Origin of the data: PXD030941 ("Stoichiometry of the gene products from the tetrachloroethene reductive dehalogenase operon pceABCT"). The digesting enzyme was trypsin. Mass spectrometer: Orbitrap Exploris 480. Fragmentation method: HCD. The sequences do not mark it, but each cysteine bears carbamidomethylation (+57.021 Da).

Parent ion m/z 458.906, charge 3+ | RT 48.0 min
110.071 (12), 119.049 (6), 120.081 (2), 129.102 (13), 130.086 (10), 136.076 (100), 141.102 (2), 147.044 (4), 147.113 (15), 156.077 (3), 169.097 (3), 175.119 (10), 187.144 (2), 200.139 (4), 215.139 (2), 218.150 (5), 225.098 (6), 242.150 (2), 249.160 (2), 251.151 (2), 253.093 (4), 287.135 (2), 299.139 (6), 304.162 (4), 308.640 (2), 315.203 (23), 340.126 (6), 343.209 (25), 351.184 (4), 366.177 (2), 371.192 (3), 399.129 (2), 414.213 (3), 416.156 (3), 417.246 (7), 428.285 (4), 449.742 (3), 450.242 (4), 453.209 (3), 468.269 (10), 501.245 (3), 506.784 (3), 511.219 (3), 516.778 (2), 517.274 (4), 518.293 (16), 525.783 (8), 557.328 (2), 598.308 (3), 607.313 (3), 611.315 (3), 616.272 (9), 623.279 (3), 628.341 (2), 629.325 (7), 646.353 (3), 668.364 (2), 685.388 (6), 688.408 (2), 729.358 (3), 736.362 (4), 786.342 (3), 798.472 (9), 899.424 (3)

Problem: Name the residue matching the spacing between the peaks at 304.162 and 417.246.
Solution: The peaks are 113.084 apart, matching leucine or isoleucine (L/I) with residue mass 113.084.

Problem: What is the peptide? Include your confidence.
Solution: YLHSDIQTLER
Probability: 99%
Competing matches: none in contention

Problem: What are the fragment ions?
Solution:
110.071	Imm-H
136.076	Imm-Y
175.119	y1+
187.144	int TL-CO
215.139	int TL
225.098	int HS
242.150	int IQ
249.160	a2+
251.151	int LH
287.135	y2-NH3+
304.162	y2+
308.640	b5++
340.126	int HSD
414.213	b3+
417.246	y3+
453.209	int LHSD
501.245	b4+
518.293	y4+
616.272	b5+
628.341	y5-H2O+
629.325	y5-NH3+
646.353	y5+
729.358	b6+
Likely co-fragmented peptide: YYDHLQELPAK, 3+, precursor 459.57. Ions: y1+ 147.113, y2+ 218.150, y3+ 315.203, y4+ 428.285, y5+ 557.328, y6+ 685.388, y7+ 798.472